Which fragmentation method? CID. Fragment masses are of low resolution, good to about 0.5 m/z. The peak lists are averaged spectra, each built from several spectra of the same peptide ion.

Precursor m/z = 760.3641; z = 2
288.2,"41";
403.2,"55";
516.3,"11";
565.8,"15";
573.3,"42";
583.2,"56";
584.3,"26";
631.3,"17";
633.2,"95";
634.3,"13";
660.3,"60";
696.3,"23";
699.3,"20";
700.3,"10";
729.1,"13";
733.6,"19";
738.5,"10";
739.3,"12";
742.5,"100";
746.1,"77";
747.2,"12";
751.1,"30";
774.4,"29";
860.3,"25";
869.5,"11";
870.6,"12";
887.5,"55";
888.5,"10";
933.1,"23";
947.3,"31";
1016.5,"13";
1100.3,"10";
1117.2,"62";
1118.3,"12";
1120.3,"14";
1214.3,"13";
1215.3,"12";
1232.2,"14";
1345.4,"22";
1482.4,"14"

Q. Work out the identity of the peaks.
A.
288.2	y2
403.2	y3
516.3	y4
565.8	y10++
573.3	y5
631.3	y11++
633.2	b5
634.3	b5 isotope
660.3	y6
774.4	y7
860.3	b7
869.5	y8-H2O
887.5	y8
888.5	y8 isotope
947.3	b8
1016.5	y9

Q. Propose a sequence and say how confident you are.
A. Q[Gln->pyro-Glu]FMNELNSGLDLR (confident)

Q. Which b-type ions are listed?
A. b5, b7 and b8.

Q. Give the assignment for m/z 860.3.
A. Ion b7 is the peak at m/z 860.3: the first 7 residues (QFMNELN), charge 1+.